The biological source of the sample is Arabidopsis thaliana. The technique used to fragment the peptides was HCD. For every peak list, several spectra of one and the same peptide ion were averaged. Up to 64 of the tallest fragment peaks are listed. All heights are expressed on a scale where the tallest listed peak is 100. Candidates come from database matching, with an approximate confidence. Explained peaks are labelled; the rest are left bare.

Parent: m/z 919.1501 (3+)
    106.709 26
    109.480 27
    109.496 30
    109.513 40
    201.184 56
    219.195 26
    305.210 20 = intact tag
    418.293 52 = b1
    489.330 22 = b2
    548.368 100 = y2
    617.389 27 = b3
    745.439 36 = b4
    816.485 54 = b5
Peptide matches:
1. [+304.2054]-IAQQALSPENTYGVDSGGDPK[+304.2054] | very likely, 90%
Monoisotopic mass: 2754.4286 Da
Explained intensity: 60%
Backbone bonds with an ion: 6 of 20
Order not shown by the fragments: L6-D19, P20-K21